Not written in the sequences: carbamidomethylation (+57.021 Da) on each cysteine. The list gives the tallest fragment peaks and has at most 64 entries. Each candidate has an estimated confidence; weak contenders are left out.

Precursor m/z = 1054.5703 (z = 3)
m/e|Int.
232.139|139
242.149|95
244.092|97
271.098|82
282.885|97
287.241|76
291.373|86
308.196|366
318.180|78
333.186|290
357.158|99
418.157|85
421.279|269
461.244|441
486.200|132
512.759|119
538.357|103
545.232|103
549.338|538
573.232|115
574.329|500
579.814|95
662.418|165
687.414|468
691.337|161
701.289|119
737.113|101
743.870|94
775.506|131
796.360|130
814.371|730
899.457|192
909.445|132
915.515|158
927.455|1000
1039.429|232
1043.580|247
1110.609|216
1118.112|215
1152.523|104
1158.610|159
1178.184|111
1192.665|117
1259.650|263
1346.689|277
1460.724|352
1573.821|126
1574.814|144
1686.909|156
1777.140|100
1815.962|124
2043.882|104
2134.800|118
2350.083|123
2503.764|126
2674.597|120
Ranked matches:
- SPCVEAGLIPPLIQLLNSTDQEVLLQTGR - 99%
Mass error: +2.8 ppm
Bonds covered: 17 of 28
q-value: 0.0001
Ion assignments:
927.46	b(9)
814.37	b(8)
549.34	internal PPLIQ
574.33	y(5)
687.41	y(6)
461.24	y(4)
308.20	internal IPP
1460.72	y(13)
333.19	y(3)
1346.69	y(12)
421.28	internal LIPP
1259.65	y(11)
1043.58	y(9)
1118.11	y(20)++
899.46	y(16)-NH3++
662.42	internal PPLIQL
1158.61	y(10)
915.52	y(8)
1686.91	y(15)
1574.81	y(14) isotope
232.14	y(2)
486.20	internal PCVE
909.45	b(9)-H2O
796.36	b(8)-H2O
1573.82	y(14)
701.29	b(7)
573.23	b(5)
357.16	internal PCV
244.09	internal DQ
242.15	internal IQ
579.81	y(10)++
418.16	internal NSTD

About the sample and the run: The biological source of the sample is Sparus aurata. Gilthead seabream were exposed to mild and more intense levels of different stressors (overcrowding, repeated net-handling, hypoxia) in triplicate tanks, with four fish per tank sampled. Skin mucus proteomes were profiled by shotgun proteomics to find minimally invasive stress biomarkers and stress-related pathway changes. Experimental condition: material: skin mucus; treatment: hypoxia. Peptides were generated by digestion with trypsin. Spectrometer: Q Exactive.